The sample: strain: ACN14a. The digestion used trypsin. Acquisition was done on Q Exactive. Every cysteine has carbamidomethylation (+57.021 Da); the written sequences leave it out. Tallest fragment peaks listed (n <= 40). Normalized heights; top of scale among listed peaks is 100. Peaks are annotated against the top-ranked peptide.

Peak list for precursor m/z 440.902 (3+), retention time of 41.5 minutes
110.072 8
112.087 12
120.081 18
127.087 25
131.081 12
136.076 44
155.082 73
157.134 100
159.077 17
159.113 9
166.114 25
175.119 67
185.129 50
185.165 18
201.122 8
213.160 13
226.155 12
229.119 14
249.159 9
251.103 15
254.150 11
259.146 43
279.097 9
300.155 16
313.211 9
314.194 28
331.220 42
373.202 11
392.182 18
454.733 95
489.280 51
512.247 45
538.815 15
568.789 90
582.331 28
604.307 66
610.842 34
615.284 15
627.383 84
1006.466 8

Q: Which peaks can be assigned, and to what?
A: [(157.134, "a2"), (454.733, "y7^2"), (568.789, "y9^2"), (175.119, "y1"), (604.307, "y10^2"), (185.129, "b2"), (512.247, "y8^2"), (136.076, "Y immonium"), (259.146, "y4^2"), (331.220, "y2"), (314.194, "y2-17"), (166.114, "y2^2"), (392.182, "internal LDY"), (300.155, "internal ALD"), (251.103, "internal DY-28"), (615.284, "y5-17"), (229.119, "internal LD"), (112.087, "R-17 immonium"), (373.202, "y6^2"), (279.097, "internal DY"), (313.211, "y2-18"), (1006.466, "y8-17"), (201.122, "internal LD-28")]

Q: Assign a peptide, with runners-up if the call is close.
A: LALDYLDADRR
Posterior probability: 99%

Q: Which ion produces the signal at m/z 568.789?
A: What appears at m/z 568.789 is y9^2, namely the last 9 residues (LDYLDADRR), charge 2+.